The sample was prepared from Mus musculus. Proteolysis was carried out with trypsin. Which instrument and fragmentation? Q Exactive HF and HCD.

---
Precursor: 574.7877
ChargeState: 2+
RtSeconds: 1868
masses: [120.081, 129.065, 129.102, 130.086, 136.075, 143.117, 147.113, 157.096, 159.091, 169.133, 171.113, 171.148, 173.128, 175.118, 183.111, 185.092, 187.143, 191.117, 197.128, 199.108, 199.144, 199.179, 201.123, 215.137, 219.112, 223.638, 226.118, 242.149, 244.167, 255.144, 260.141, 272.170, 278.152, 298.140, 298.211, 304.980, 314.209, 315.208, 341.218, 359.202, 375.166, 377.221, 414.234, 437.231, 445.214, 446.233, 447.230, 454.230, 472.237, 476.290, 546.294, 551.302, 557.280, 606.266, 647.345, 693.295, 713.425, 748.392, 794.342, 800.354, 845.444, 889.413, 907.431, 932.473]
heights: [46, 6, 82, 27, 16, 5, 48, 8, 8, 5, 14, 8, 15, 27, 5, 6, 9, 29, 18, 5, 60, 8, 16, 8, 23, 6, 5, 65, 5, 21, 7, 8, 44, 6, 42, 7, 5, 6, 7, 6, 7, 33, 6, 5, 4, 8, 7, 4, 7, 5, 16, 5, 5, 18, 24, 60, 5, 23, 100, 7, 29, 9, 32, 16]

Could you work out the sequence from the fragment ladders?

Precursor (2+) at m/z 574.7877: neutral mass 1147.561 Da.

y series read C-terminus first; origin at water plus a proton (19.018):
y1 175.118: +156.100 = R
y2 272.170: +97.052 = P
y3 359.202: +87.032 = S
y4 446.233: +87.031 = S
y5 606.266: +160.033 = C(+57.02)
y6 693.295: +87.029 = S
y7 794.342: +101.047 = T
y8 907.431: +113.089 = L/I
How far from the last y ion to MH+? 241.14 = a gap that may be L/I + Q (this step gives no order)

b ions: N-terminus first, starting mass one proton (1.007):
b? 129.065: +128.058 = a gap that may be Q, or A + G (this step gives no order)
b? 242.149: +113.084 = L/I

That gives [gap 128.058]LLTSC(cam)SSPR; these steps do not settle the rest. Any L could be I.

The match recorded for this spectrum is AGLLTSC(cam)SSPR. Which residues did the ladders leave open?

AG weighs 128.059, for the gap of 128.058.
Its calculated mass is 1147.566 Da, and the precursor gives 1147.561.

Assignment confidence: 99%
Matched peaks:
mz,ion
129.07,b2+
175.12,y1+
242.15,b3+
255.14,y2-NH3+
272.17,y2+
359.20,y3+
445.21,y8-H2O++
446.23,y4+
606.27,y5+
693.30,y6+
794.34,y7+
889.41,y8-H2O+
907.43,y8+